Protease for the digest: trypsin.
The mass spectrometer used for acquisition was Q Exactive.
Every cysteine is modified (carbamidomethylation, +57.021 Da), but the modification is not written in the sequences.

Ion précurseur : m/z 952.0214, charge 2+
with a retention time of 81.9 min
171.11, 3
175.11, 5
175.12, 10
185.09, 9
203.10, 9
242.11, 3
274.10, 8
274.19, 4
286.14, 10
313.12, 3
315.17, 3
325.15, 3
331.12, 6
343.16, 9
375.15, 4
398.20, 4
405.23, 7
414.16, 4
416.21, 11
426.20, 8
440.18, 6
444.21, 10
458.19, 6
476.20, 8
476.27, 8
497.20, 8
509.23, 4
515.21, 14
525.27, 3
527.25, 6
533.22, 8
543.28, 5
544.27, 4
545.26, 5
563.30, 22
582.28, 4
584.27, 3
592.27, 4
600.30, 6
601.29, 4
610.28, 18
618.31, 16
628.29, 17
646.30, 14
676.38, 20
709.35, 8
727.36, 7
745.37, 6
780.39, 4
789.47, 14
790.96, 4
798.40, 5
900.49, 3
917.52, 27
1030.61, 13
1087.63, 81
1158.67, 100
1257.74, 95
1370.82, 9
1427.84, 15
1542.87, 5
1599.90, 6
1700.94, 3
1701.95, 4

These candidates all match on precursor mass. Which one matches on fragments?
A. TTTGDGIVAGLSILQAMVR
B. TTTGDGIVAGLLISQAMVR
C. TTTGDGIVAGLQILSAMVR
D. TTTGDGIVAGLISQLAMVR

Selected: C, TTTGDGIVAGLQILSAMVR. How many b and y ions does each candidate match? 19 for A, 19 for B, 22 for C and 19 for D.

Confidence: 0.99
Fragment ions: int(GI) = 171.11; a2+ = 175.11; y1+ = 175.12; b2-H2O+ = 185.09; b2+ = 203.10; int(TGD) = 274.10; y2+ = 274.19; b3-H2O+ = 286.14; int(TGDG) = 331.12; b4-H2O+ = 343.16; int(TTGD) = 375.15; y3+ = 405.23; b5-H2O+ = 458.19; b5+ = 476.20; y4+ = 476.27; b6-H2O+ = 515.21; b6+ = 533.22; y5+ = 563.30; a7+ = 618.31; b7-H2O+ = 628.29; b7+ = 646.30; y6+ = 676.38; b8-H2O+ = 727.36; b8+ = 745.37; y7+ = 789.47; b9-H2O+ = 798.40; y8-NH3+ = 900.49; y8+ = 917.52; y9+ = 1030.61; y10+ = 1087.63; y11+ = 1158.67; y12+ = 1257.74; y13+ = 1370.82; y14+ = 1427.84; y15+ = 1542.87; y16+ = 1599.90; y17+ = 1700.94; y17+ M+1 = 1701.95